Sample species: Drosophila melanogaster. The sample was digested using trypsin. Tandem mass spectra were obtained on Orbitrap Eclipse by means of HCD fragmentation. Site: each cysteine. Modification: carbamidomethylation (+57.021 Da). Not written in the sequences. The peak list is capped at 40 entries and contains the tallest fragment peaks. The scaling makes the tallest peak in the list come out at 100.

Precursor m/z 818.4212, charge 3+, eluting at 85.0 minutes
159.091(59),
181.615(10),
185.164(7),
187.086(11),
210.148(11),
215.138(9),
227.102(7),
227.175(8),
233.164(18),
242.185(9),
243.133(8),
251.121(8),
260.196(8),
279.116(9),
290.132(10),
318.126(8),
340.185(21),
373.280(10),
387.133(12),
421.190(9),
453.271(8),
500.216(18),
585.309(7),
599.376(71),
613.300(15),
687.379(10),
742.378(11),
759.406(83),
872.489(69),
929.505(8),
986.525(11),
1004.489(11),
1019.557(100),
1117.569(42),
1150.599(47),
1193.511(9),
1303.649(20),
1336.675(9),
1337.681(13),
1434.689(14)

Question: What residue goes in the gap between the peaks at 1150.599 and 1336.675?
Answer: A residue mass of 186.079, that of tryptophan (W), matches the observed gap of 186.076.

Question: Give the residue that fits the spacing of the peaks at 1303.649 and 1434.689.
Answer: The peaks are 131.040 apart, matching methionine (M) with residue mass 131.040.

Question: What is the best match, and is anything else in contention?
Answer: IKGPQYLEGMWMFICPELLK (prob. 99%)

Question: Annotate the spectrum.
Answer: 159.091 = imm(W) | 215.138 = internal LE-CO | 227.102 = internal PE | 227.175 = internal LL | 242.185 = b2 | 243.133 = internal LE | 251.121 = internal MF-CO | 260.196 = y2 | 279.116 = internal MF | 290.132 = internal MW-CO | 318.126 = internal MW | 340.185 = internal PEL | 373.280 = y3 | 387.133 = internal CPE | 421.190 = internal FIC | 453.271 = internal PELL | 500.216 = internal ICPE | 599.376 = y5 | 687.379 = b6 | 742.378 = y6-NH3 | 759.406 = y6 | 872.489 = y7 | 929.505 = b8 | 986.525 = b9 | 1019.557 = y8 | 1117.569 = b10 | 1150.599 = y9 | 1303.649 = b11 | 1336.675 = y10 | 1337.681 = y10 isotope | 1434.689 = b12

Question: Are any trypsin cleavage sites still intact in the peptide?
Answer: 1: after K2.

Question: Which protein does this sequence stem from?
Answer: FI07923p (Karybeta3, Q9VN44), residues 737 to 756.